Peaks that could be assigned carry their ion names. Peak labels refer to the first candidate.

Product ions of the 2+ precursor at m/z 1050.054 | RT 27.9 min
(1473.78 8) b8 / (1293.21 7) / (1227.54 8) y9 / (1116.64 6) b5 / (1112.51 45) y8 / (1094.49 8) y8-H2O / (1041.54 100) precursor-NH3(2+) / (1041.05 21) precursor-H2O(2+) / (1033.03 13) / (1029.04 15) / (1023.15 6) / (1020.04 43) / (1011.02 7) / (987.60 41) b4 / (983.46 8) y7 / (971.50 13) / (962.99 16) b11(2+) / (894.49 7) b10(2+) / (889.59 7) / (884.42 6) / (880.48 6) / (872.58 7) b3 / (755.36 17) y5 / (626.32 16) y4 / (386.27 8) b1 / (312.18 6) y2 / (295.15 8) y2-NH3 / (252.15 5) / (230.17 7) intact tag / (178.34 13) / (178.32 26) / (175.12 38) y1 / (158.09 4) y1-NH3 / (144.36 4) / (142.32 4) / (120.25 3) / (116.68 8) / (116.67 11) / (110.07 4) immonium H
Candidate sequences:
1. [TMT6plex]-RK[TMT6plex]EDEVEEWQHR (very strong, 99%)
Modified residues: a TMT 6/10/11-plex tag on the N-terminus and a TMT 6/10/11-plex tag on K2
Formula: C85[13C]8H145N25[15N]2O28
Bonds covered: 8 of 11
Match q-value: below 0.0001
Protein match: Ezrin (EZR, P15311)
Position in protein: 437-448
Precursor neutral mass: 2098.093 Da

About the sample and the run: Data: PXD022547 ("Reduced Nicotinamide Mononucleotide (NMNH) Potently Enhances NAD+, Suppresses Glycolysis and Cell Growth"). The origin of the sample is Homo sapiens. Recorded for this sample: material: cultured cells. Proteolysis: trypsin. Run on Orbitrap Fusion Lumos, fragmented with HCD.